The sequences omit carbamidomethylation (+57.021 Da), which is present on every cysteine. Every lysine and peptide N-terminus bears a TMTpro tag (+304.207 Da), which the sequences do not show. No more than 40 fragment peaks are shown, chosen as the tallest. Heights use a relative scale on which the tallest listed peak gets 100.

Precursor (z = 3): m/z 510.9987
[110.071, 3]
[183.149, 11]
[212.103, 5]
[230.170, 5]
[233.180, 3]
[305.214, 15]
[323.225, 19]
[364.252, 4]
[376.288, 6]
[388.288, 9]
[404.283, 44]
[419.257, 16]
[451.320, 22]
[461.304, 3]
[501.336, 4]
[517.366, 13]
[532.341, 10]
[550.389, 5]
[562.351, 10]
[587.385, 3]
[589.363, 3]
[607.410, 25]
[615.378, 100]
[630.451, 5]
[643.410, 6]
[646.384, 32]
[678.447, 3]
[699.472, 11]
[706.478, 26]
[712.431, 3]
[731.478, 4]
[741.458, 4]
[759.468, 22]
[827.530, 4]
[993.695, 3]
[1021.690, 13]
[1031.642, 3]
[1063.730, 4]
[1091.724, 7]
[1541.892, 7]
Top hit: VPNPIVGVK, firm
Mods: only the fixed ones | Monoisotopic mass: 1529.9790 Da | Precursor mass error: -3.1 ppm | Matched intensity: 52% | Bond coverage: 8 of 8 | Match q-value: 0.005 | Order not shown by the fragments: none
Matched peaks:
- b3, 615.378
- b1, 404.283
- y4, 706.478
- y3, 607.410
- y1, 451.320
- tag ion, 305.214
- a1, 376.288
- y2, 550.389
- int PN, 212.103
- b2, 501.336
- a3, 587.385
- b4, 712.431

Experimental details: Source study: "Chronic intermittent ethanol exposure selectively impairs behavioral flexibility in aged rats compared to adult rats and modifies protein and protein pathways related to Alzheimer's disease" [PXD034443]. This sample is of Rattus norvegicus origin. Recorded for this sample: material: hippocampus; time: aged (70 weeks old at start); tmt mix: ethanol gavage and water gavage rats; fraction: 18. For digestion, trypsin was used. The experiment used Q Exactive HF as its mass spectrometer.